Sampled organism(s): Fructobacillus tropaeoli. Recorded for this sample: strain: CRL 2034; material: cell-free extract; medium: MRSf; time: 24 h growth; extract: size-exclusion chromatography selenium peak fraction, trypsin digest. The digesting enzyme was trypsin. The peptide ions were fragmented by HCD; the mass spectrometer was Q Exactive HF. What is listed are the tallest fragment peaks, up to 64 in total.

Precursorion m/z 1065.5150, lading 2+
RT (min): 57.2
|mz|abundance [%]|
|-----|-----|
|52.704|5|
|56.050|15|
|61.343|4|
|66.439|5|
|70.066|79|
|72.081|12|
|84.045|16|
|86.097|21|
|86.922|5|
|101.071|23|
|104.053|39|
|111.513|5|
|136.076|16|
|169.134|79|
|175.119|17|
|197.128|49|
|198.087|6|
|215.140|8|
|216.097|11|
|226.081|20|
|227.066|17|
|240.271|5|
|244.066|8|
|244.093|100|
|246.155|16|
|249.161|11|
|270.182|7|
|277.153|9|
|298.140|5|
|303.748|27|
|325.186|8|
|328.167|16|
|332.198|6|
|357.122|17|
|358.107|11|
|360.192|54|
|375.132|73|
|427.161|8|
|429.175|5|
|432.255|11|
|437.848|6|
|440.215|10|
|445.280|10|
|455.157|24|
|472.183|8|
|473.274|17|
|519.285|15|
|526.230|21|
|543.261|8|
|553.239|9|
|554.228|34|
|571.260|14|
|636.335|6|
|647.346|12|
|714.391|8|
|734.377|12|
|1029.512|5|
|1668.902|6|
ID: QDMPVYLYGDTLSGASSVAR
Reliability: almost certain, 99%
Could also be: -
Modified residues: none | Molecular formula: C92H144N24O32S | Error: +2.6 ppm | Bond coverage: 9 of 19 | Protein match: Rhodanese-related sulfurtransferase (FTRO_0013790, A0A3F3H1D4) | Species: Fructobacillus tropaeoli
Marked peaks: 244.09 b2, 70.07 Imm-P, 169.13 internal PV-CO, 375.13 b3, 360.19 internal PVY, 197.13 internal PV, 104.05 Imm-M, 554.23 b5-NH3, 455.16 b4-NH3, 101.07 a1, 86.10 Imm-L/I, 226.08 b2-H2O, 473.27 internal PVYL, 357.12 b3-H2O, 175.12 y1, 227.07 b2-NH3, 246.16 y2, 136.08 Imm-Y, 84.05 Imm-Q-NH3, 328.17 internal MPV, 519.29 y5, 72.08 Imm-V, 734.38 y8, 647.35 y7, 216.10 a2, 358.11 b3-NH3, 249.16 internal YL-CO, 432.26 y4, 440.22 internal YLY, 553.24 b5-H2O, 277.15 internal YL, 215.14 internal TL, 472.18 b4, 636.34 internal PVYLY